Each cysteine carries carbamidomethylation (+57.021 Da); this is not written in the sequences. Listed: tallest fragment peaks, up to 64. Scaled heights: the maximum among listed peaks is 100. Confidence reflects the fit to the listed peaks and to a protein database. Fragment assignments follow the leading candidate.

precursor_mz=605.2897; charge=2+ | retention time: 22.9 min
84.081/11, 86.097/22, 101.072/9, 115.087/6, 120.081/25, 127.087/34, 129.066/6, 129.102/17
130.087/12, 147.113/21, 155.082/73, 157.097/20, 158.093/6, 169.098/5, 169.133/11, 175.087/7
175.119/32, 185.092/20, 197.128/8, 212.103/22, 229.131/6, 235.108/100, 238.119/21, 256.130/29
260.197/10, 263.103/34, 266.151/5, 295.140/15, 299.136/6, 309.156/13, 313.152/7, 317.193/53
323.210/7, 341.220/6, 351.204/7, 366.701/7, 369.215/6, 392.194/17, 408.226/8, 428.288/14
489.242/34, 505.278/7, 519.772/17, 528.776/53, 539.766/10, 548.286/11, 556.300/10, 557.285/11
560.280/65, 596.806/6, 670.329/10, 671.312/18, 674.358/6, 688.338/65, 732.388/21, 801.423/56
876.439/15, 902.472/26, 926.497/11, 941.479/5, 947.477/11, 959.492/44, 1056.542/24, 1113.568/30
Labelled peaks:
ion	m/z
a2	235.108
b2	263.103
imm. F	120.081
imm. L/I	86.097
y1	147.113
y7	732.388
y1-H2O	129.102
y9	876.439
y1-NH3	130.087
y10	947.477
imm. K-NH3	84.081
y2	260.197
internal AGSP	313.152
y7++	366.701
internal SPN	299.136
Assignment: DFAGSPNSSSLK
Conf.: 0.90
Chemical formula: C51H80N14O20
Calculated mass: 1208.5673 Da
Bond coverage: 5 of 11
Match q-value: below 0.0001

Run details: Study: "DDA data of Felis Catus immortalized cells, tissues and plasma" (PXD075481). The sample was prepared from Felis catus. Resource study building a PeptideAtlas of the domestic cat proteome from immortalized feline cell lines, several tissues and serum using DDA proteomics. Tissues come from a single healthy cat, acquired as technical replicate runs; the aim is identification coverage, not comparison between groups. The protease here was trypsin. Instrument: Q Exactive HF (fragmentation by HCD).